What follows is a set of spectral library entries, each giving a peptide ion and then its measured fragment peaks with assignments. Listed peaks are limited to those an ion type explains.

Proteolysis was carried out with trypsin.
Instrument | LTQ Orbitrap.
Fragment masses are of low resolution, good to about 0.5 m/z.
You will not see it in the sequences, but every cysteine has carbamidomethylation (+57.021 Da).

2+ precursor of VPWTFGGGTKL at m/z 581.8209
196.96(25) <b2>
383.33(49) <b3>
418.30(16) <y4>
466.25(35) <b4-H2O>
475.10(83) <y5>
475.95(21) <y5 isotope>
483.76(110) <y9++>
507.40(215) <b10-H2O++>
514.32(42) <y6-H2O>
523.28(151) <y10-H2O++>
532.27(999) <y6>
573.04(322) <prec-H2O++>
631.25(26) <b5>
679.44(160) <y7>
680.46(22) <y7 isotope>
780.52(243) <y8>
781.60(16) <y8 isotope>
885.31(106) <b9-H2O>
903.42(101) <b9>
948.56(20) <y9-H2O>
966.50(327) <y9>
967.60(52) <y9 isotope>
1031.65(42) <b10>
1063.54(69) <y10>
ID confidence: 99%